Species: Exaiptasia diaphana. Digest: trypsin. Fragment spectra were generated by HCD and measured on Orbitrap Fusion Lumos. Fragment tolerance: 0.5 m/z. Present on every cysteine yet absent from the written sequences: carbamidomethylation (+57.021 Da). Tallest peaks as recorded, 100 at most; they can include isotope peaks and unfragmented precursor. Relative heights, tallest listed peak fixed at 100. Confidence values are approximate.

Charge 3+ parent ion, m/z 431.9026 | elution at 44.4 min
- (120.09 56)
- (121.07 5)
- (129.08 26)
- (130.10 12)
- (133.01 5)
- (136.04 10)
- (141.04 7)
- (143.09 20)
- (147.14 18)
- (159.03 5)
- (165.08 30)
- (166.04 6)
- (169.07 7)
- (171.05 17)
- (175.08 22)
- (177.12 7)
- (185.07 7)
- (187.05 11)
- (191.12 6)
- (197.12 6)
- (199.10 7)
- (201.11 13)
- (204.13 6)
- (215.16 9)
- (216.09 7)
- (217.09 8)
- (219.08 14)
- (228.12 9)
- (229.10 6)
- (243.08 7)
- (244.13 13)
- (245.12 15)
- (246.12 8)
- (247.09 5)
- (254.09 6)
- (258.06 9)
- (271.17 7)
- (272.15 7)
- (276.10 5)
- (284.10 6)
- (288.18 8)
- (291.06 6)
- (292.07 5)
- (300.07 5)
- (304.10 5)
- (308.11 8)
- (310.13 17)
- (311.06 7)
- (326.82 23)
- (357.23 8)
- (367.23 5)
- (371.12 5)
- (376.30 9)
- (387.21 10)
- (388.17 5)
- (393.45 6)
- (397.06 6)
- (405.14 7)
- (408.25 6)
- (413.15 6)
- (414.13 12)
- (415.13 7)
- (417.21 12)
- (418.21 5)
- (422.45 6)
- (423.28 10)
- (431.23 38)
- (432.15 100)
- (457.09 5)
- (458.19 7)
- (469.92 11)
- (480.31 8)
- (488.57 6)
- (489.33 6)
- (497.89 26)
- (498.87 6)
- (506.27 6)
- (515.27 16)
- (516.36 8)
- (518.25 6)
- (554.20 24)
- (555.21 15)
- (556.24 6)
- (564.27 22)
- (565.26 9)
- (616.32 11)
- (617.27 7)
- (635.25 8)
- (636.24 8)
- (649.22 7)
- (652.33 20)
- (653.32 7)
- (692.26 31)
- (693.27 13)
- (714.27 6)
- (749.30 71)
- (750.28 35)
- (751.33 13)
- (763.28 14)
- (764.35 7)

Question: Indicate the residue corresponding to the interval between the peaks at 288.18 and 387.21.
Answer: The match is valine (V): gap 99.03, residue mass 99.07.

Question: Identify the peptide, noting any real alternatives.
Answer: EGLDQVHQVLR
P(correct): 0.99

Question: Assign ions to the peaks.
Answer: y1 (175.08), y2 (288.18), y3 (387.21), y4 (515.27), y5 (652.33), y5^2 (326.82), y6^2 (376.30), y8^2 (497.89), y9^2 (554.20), b2 (187.05), b3 (300.07), a2 (159.03), y5 iso1 (653.32)

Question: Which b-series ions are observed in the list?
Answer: b2 and b3.